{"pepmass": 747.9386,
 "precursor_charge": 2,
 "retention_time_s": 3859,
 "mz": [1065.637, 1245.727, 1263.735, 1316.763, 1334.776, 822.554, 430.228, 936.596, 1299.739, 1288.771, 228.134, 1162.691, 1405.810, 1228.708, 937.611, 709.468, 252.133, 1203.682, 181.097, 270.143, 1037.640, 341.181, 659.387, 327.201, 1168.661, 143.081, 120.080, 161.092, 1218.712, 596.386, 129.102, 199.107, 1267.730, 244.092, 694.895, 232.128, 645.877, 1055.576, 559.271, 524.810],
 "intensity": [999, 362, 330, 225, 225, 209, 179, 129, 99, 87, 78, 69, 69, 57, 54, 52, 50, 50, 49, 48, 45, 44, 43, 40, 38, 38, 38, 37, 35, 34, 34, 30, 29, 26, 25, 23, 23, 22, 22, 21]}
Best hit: LNVLRIINEPTAAA, almost certain
Mods: none
Theoretical neutral mass: 1493.8566 Da
Precursor error: +4.1 ppm
Matched intensity: 87%
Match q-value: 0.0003
Neutral mass: 1493.863 Da
Identified fragments: b9 1065.637, b11-H2O 1245.727, b11 1263.735, b12-H2O 1316.763, b12 1334.776, b7 822.554, y5 430.228, b8 936.596, b2 228.134, b10 1162.691, b13 1405.810, b6 709.468, PTA-H2O internal 252.133, PT-H2O internal 181.097, PTA internal 270.143, a9 1037.640, PTAA internal 341.181, b3 327.201, y11 1168.661, y2-H2O 143.081, y2 161.092, b5 596.386, PT internal 199.107, y12 1267.730, NE internal 244.092, b13-NH3^2+ 694.895, y3 232.128, y10 1055.576, y6 559.271, b9-NH3^2+ 524.810

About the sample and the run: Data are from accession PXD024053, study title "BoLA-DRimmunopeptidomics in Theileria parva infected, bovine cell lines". The specimen is from Bos taurus. Prep note: protease digestion skipped.